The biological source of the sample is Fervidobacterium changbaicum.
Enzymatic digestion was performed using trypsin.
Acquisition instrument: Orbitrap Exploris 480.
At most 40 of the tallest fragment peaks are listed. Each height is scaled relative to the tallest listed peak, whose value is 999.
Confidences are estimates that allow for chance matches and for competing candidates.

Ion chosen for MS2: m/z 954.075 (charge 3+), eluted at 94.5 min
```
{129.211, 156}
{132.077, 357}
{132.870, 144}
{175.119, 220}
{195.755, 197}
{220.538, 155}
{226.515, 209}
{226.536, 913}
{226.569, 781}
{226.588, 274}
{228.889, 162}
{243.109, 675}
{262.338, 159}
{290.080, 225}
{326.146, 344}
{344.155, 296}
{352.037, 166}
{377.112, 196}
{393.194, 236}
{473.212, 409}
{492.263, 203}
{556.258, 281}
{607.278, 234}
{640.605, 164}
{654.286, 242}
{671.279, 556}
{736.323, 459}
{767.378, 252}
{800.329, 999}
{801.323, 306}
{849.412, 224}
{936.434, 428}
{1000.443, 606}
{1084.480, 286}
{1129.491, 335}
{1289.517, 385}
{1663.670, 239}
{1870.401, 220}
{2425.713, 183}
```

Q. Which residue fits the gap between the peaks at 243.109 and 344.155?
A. gap=101.046; residue=threonine (T); residue mass=101.048

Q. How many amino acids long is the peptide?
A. Its length is 24 residues.

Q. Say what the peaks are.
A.
| m/z | ion |
|---|---|
| 175.119 | y(1) +R |
| 393.194 | y(3) +M(ox)A |
| 556.258 | y(4) +Y |
| 671.279 | y(5) +D |
| 800.329 | y(6) +E |
| 1000.443 | y(8) +SI |
| 1129.491 | y(9) +E |
| 1289.517 | y(10) +C(cam) |
| 1663.670 | y(14) |
| 243.109 | b(2) +NQ |
| 344.155 | b(3) +T |
| 654.286 | b(5) +FY |
| 767.378 | b(6) +I |
| 1084.480 | b(9) +MDA |
| 736.323 | y(6)-CH4SO |
| 849.412 | y(7)-CH4SO |
| 326.146 | b(3)-H2O |
| 473.212 | b(4)-H2O |
| 290.080 | int EC(cam) |
| 377.112 | int SEC(cam) |

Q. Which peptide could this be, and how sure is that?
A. NQTFYIMDAIGTSEC(cam)ESIEDYM(ox)AR, 0.95

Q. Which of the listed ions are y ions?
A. y1, y3, y4, y5, y6, y8, y9, y10 and y14.

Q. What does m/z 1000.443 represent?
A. The peak at m/z 1000.443 is assigned to y(8), which represents the last 8 residues (SIEDYMAR), charge 1+.

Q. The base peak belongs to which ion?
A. The signal at m/z 800.329 is annotated y(6): the last 6 residues (EDYMAR), charge 1+.